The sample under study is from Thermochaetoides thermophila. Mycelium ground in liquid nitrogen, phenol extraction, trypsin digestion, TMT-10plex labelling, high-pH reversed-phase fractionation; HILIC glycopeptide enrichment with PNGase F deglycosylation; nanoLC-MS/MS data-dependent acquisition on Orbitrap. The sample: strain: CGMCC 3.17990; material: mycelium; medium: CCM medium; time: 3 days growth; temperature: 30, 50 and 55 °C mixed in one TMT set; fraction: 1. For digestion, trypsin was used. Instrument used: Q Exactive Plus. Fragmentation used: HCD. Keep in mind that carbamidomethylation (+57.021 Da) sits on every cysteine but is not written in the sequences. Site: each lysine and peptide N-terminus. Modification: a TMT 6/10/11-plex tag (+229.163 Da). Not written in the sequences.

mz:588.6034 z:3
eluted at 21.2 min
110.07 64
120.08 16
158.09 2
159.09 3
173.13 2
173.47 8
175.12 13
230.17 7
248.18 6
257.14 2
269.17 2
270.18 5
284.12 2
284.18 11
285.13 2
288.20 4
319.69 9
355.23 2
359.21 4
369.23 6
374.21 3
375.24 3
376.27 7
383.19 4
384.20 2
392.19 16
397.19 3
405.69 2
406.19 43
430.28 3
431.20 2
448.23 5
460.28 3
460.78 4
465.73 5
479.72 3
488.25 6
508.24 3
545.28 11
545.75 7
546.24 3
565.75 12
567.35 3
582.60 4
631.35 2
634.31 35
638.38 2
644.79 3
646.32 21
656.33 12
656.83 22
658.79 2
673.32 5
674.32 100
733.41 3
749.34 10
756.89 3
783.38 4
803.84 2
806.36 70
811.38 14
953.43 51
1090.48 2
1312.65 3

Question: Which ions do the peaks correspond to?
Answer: [(175.12, "y1"), (288.20, "y2"), (448.23, "y3"), (634.31, "y4"), (749.34, "y5"), (806.36, "y6"), (953.43, "y7"), (1090.48, "y8"), (545.75, "y8 2+"), (359.21, "b1"), (488.25, "b2"), (545.28, "b3"), (674.32, "b4"), (811.38, "b5"), (406.19, "b5 2+"), (479.72, "b6 2+"), (508.24, "b7 2+"), (565.75, "b8 2+"), (658.79, "b9 2+"), (158.09, "y1-NH3"), (431.20, "y3-NH3"), (397.19, "b5-H2O 2+"), (646.32, "a4"), (783.38, "a5"), (582.60, "parent-H2O 3+"), (257.14, "internal HF-CO"), (285.13, "internal HF"), (110.07, "immonium H"), (120.08, "immonium F"), (159.09, "immonium W"), (230.17, "intact tag")]

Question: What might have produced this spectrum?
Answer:
1. EEGEHFGDWCIR - 99%

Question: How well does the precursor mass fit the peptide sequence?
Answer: Calculated m/z 588.6051 implies an error of -3.0 ppm.

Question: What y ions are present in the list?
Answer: y1, y2, y3, y4, y5, y6, y7 and y8.

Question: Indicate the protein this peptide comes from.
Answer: Sulfite reductase [NADPH] subunit beta (CTHT_0039450, G0S4A2, Chaetomium thermophilum), residues 1497 to 1508.

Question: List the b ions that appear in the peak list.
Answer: b1, b2, b3, b4, b5, b6, b7, b8 and b9.